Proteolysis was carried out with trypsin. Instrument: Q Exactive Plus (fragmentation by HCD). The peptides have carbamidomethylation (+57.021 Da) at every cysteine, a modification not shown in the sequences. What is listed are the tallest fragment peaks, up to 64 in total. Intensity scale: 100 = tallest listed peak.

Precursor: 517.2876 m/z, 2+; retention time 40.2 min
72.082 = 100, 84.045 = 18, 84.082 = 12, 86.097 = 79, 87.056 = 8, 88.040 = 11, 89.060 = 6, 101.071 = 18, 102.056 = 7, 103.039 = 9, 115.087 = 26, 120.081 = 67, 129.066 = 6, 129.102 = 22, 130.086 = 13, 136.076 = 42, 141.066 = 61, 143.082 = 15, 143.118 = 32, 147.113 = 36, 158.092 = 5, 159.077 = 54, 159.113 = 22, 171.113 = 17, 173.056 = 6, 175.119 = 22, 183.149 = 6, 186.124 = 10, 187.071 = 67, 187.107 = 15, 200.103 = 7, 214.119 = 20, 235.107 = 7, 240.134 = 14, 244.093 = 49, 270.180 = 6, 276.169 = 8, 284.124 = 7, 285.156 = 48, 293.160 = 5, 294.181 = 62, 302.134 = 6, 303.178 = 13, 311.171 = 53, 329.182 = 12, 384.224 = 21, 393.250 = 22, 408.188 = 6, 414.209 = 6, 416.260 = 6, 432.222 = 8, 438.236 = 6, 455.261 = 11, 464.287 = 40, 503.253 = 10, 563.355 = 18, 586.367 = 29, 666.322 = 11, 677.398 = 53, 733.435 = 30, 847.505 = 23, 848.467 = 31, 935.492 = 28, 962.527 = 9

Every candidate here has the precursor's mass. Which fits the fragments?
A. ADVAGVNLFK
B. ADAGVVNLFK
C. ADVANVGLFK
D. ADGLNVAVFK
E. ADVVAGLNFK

Option D: ADGLNVAVFK.

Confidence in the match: 99%
Interpreted peaks: imm. V 72.082, imm. K-NH3 84.082, imm. L/I 86.097, imm. N 87.056, imm. D 88.040, imm. F 120.081, y1-H2O 129.102, y1-NH3 130.086, GL-CO internal 143.118, y1 147.113, a2 159.077, GL internal 171.113, DG internal 173.056, NV-CO internal 186.124, b2 187.071, NV internal 214.119, b3 244.093, VAV internal 270.180, y2-H2O 276.169, GLN internal 285.156, y2 294.181, GLNV internal 384.224, y3 393.250, y4 464.287, y5 563.355, y6 677.398, y8 847.505, y9 962.527
Looks chimeric with: VSDFGLQLR (2+), giving y1 175.119, b2 187.107, b3 302.134, y3 416.260, y5 586.367, y6 733.435, y7 848.467, y8 935.492